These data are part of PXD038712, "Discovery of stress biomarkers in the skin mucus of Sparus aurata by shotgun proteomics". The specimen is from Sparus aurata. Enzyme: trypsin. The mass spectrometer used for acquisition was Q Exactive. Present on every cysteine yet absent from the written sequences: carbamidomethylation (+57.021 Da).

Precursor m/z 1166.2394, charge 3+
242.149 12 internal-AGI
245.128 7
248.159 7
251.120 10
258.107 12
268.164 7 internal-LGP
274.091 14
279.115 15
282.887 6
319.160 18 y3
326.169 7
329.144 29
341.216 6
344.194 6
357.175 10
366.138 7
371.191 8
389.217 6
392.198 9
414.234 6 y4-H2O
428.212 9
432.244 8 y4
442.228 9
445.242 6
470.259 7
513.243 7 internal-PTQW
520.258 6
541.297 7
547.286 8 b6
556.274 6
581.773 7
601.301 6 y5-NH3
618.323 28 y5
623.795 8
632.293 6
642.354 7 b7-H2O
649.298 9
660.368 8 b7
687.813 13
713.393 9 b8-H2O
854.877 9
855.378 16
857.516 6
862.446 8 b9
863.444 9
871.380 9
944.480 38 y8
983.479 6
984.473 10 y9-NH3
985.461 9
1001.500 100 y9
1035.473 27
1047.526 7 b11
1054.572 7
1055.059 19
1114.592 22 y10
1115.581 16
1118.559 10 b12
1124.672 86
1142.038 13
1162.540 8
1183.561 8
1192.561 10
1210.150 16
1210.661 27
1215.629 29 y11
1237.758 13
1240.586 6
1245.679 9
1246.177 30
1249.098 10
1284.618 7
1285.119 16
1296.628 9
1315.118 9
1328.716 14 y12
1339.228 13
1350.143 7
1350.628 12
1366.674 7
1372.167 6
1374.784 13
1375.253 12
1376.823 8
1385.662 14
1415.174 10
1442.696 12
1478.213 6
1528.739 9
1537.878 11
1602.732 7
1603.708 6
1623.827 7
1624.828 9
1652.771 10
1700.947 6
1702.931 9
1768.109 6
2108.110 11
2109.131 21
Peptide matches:
1. FTGAGILAMANAGPDTNGSQFFLTLGPTQWLDGK (confidence 90%)
Modified residues: none
Chemical formula: C158H238N40O48S
Intensity explained: 29%
Cleavages seen: 13 of 33
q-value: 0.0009
Organism: Sparus aurata
Order not fixed by the main ion series: F1-I6, A8-M9, A10-N11, G13-F22, P27-Q29, D32-K34
Further peaks fit a co-eluting peptide: MFLQEVASVAPTLPFYYYHIPAVTGVNVLVR/3 at m/z 1165.62, with 279.12 b2, 392.20 b3, 520.26 b4, 649.30 b5, 857.52 y8, 1124.67 y11, 1237.76 y12, 1537.88 y14, 1700.95 y15